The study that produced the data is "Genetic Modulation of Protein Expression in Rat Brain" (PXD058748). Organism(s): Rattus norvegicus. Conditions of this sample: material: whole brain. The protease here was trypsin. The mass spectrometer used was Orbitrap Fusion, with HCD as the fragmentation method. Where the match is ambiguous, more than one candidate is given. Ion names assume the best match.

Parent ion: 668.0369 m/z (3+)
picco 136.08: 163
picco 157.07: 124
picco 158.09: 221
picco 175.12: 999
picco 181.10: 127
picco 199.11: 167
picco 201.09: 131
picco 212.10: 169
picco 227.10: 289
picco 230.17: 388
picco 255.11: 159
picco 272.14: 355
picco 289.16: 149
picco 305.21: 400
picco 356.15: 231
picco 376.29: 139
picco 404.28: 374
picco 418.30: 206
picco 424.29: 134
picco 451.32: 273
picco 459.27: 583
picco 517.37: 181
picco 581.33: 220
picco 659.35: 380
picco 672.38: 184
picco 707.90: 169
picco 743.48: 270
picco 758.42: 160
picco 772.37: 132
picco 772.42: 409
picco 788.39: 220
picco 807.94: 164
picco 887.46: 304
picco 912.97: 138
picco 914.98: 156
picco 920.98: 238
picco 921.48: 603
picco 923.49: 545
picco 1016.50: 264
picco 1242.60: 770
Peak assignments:
- y1 +R, 175.12
- y4 +NLG, 459.27
- y6 +AE, 659.35
- y7 +E, 788.39
- y1-NH3, 158.09
- y11-H2O, 1242.60
- tag ion, 305.21
ID: [TMTpro]-GVALPETIEEAENLGR
Confidence in the match: 90%
Chemical formula: C80[13C]7H145N21[15N]2O30 | Theoretical neutral mass: 2001.0703 Da | Error: +9.3 ppm | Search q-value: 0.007 | Observed mass: 2001.089 Da | Order not fixed by the main ion series: G1-E9, A11-E12, N13-G15